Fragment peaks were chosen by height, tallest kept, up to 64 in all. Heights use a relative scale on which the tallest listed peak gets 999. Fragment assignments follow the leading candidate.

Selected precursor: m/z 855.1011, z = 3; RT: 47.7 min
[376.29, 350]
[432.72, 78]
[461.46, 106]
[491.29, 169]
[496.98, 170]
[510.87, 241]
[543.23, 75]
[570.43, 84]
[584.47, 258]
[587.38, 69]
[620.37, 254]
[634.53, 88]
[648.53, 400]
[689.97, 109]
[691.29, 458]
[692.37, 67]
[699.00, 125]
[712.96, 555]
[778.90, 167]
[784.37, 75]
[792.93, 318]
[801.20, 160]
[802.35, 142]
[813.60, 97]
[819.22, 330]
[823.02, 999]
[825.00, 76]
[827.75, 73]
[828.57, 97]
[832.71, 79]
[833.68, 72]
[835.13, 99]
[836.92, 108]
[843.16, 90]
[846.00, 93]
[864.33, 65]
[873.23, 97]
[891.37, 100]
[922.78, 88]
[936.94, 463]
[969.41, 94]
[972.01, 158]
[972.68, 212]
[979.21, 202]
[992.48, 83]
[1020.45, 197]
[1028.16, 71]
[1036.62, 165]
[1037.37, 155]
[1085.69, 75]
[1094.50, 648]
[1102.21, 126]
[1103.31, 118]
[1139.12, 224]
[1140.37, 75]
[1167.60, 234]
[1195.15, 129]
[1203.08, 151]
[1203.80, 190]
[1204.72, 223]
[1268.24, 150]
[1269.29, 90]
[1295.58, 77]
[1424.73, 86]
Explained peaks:
376.29	y1
491.29	y2
620.37	y3
691.29	y4
819.22	y5
979.21	y6
570.43	y7(2+)
634.53	y8(2+)
699.00	y9(2+)
587.38	b1
432.72	b3(2+)
461.46	b4(2+)
1020.45	b5
510.87	b5(2+)
1167.60	b6
584.47	b6(2+)
1295.58	b7
648.53	b7(2+)
1424.73	b8
712.96	b8(2+)
792.93	b9(2+)
873.23	b10(2+)
936.94	b11(2+)
972.68	b12(2+)
1037.37	b13(2+)
1094.50	b14(2+)
1028.16	b13-H2O(2+)
1085.69	b14-H2O(2+)
692.37	y4+i
Proposed peptide: (+229.16)-K(+229.16)YNGVFQEC(+57.02)C(+57.02)QAEDK(+229.16)
Estimated confidence: confident, 99%
Bonds covered: 13 of 14; Source protein: Albumin (ALB, P02769); Residues: 183-197; Protein's organism: Bos taurus; Observed mass: 2562.281 Da; Order taken from the database: Y2-N3

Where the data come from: In terms of species, the sample is from Homo sapiens. The sample: run type: fraction series; material: hiPSC-derived pancreatic endocrine cells and adult pancreatic islets (mixed in TMT pool); extract: basic pH reversed-phase peptide fraction. The sample was digested using trypsin. Instrument and fragmentation method: Orbitrap Fusion, CID. Fragment masses are of low resolution, good to about 0.5 m/z.